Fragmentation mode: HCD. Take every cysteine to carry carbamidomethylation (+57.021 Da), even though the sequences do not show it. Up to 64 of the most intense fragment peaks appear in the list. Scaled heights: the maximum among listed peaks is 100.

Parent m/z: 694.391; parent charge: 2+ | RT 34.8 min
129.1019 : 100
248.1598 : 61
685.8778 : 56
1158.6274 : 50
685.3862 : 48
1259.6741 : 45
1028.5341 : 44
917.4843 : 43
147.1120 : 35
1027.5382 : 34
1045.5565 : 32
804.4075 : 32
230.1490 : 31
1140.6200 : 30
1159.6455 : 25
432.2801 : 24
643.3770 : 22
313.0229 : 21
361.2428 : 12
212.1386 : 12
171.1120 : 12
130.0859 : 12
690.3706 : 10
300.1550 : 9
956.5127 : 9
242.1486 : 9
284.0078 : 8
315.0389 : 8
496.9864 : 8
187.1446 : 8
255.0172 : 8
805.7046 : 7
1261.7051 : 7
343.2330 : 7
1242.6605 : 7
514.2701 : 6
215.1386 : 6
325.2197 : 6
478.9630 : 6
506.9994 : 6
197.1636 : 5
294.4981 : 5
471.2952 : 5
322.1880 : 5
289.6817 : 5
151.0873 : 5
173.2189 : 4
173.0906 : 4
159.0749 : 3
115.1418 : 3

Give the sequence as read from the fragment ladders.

Precursor (2+) at m/z 694.391: neutral mass 1386.767 Da.

Start at 19.018 (water plus a proton) and follow the y series from the C-terminus:
y1 147.1120: +128.0942 = K
y2 248.1598: +101.0478 = T
y3 361.2428: +113.0830 = L/I
y4 432.2801: +71.0373 = A
y6 690.3706: +258.0905 = tentatively E + E
y7 804.4075: +114.0369 = N
y8 917.4843: +113.0768 = L/I
y9 1045.5565: +128.0722 = Q
y10 1158.6274: +113.0709 = L/I
y11 1259.6741: +101.0467 = T
The last y ion falls 128.10 short of MH+, which corresponds to K

The b ions, taken from the N-terminus, build up from a proton (1.007):
b2 230.1490: +229.1417 = a gap that could be K + T
b3 343.2330: +113.0840 = L/I
b4 471.2952: +128.0622 = Q
b(n) 1027.5382: +556.2430 = an unresolved gap
b(n) 1140.6200: +113.0818 = L/I
Subtracting water and the last b ion from MH+: 229.14 = a gap that could be K + T

What the steps support is KTLQLN<258.0905>ALTK; they leave the rest open. Leu and Ile weigh the same, so both are written L.

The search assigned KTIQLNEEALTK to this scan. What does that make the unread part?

EE accounts for the 258.0905 gap (calc. 258.085).
Total: 1386.772 Da calculated, 1386.767 Da from the precursor.

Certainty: very strong, 99%
What each peak is:
mz,ion
147.1120,y1
248.1598,y2
361.2428,y3
432.2801,y4
690.3706,y6
804.4075,y7
917.4843,y8
1045.5565,y9
1158.6274,y10
1259.6741,y11
230.1490,b2
343.2330,b3
471.2952,b4
1027.5382,b9
514.2701,b9++
1140.6200,b10
129.1019,y1-H2O
130.0859,y1-NH3
1242.6605,y11-NH3
212.1386,b2-H2O
325.2197,b3-H2O
685.3862,p-H2O++
685.8778,p-NH3++
187.1446,int TI-CO
215.1386,int TI
242.1486,int IQ